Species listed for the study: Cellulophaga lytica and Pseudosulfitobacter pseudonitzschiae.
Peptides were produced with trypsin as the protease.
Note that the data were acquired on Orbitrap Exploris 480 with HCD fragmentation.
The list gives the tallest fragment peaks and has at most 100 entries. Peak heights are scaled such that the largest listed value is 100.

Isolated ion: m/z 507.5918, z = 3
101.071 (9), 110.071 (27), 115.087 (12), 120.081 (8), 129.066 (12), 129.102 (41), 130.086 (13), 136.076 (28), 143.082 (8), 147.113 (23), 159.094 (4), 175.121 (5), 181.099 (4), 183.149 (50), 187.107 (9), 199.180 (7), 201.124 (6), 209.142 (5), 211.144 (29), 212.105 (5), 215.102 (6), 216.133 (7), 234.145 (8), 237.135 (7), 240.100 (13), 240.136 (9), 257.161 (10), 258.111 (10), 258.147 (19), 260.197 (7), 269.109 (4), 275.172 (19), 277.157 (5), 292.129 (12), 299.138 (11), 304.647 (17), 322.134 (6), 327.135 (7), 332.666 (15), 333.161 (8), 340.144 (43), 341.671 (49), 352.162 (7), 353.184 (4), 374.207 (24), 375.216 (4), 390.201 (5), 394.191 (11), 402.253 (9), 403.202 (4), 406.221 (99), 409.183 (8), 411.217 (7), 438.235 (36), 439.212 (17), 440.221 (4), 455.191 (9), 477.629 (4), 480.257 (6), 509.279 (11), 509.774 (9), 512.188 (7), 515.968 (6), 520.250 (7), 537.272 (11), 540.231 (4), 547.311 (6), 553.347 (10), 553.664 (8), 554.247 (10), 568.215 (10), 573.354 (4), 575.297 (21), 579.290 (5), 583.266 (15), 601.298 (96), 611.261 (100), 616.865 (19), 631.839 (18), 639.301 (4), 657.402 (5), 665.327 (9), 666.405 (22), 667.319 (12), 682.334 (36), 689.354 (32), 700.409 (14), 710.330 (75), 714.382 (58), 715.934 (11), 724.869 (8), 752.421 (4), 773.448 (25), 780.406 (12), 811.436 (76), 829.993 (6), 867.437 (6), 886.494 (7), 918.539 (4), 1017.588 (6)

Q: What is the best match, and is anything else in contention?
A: {"AMHVDGVPLYYQK": "99%"}

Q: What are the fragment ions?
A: y(1) (147.113), y(2) (275.172), y(3) (438.235), y(4) (601.298), y(5) (714.382), y(6) (811.436), y(6)++ (406.221), b(3) (340.144), b(4) (439.212), b(6) (611.261), b(7) (710.330), y(1)-H2O (129.102), y(1)-NH3 (130.086), y(2)-H2O (257.161), y(2)-NH3 (258.147), b(3)-H2O (322.134), a(4) (411.217), a(6) (583.266), a(7) (682.334), int(PL-CO) (183.149), int(VD-CO) (187.107), int(HV-CO) (209.142), int(PL) (211.144), int(VD) (215.102), int(HV) (237.135), int(MH) (269.109), int(LY) (277.157), int(YQ) (292.129), int(YY-CO) (299.138), int(YY) (327.135), int(HVD) (352.162), int(PLY) (374.207), int(HVDG) (409.183), int(LYY) (440.221), int(YYQ) (455.191), int(PLYY) (537.272), int(PLYYQ) (665.327), Q immonium (101.071), H immonium (110.071), Y immonium (136.076)
Likely also present: TRFDFLSK [z=2] - y(2) (234.145), b(4) (520.250), b(5) (667.319), b(6) (780.406), b(7) (867.437)